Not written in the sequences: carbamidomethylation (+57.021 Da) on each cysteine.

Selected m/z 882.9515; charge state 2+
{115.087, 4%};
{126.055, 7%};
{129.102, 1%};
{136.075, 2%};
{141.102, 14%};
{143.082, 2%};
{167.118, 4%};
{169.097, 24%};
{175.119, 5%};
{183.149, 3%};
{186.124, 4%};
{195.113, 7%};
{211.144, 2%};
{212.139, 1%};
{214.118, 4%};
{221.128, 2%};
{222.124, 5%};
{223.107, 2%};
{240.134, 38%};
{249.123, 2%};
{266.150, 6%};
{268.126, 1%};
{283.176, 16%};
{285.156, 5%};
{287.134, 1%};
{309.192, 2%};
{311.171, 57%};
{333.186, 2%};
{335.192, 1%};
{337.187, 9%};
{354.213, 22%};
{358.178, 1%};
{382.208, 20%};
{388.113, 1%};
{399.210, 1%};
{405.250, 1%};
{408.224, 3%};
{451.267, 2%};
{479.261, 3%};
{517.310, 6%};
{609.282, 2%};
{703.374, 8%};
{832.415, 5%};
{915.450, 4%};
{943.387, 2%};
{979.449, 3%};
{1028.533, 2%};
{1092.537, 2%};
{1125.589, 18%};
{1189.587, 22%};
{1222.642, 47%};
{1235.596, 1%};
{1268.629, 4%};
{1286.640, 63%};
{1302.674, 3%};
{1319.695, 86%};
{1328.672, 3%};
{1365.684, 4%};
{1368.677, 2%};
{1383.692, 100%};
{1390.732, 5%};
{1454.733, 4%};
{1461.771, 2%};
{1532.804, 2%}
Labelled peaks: 115.087 internal AA-CO, 141.102 a2, 143.082 internal AA, 167.118 internal PP-CO, 169.097 b2, 175.119 y1, 183.149 internal PL-CO, 195.113 internal PP, 211.144 internal PL, 212.139 a3, 214.118 internal AAA, 222.124 b3-H2O, 240.134 b3, 266.150 internal APP, 283.176 a4, 311.171 b4, 333.186 y3, 337.187 internal AAPP, 354.213 a5, 358.178 internal PLM(ox), 382.208 b5, 405.250 internal PPPL, 408.224 internal PAAAP, 451.267 a6, 479.261 b6, 517.310 y5, 703.374 y7, 832.415 y8, 915.450 y9-CH4SO, 979.449 y9, 1028.533 y10-CH4SO, 1092.537 y10, 1125.589 y11-CH4SO, 1189.587 y11, 1222.642 y12-CH4SO, 1268.629 y12-H2O, 1286.640 y12, 1319.695 y13-CH4SO, 1365.684 y13-H2O, 1383.692 y13, 1390.732 y14-CH4SO, 1454.733 y14, 1461.771 y15-CH4SO, 1532.804 y16-CH4SO
Possible peptides:
#1 APAAAPPPLM(ox)EGEALASR [99%]
Modifications: oxidation on M10; Elemental formula: C76H125N21O25S; Monoisotopic mass: 1763.8876 Da; Intensity explained: 93%; Bond coverage: 13 of 17; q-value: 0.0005

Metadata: The study covers Spodoptera frugiperda and Trichoplusia ni. Recorded for this sample: strain: Sf21; material: cells; extract: tryptic peptides, high pH reversed-phase prefractionated; method: MaxQuant Andromeda peak list, HCD FTMS. Digestion of the proteins employed trypsin. Fragment peaks have been charge-reduced to 1+ wherever their charge could be determined.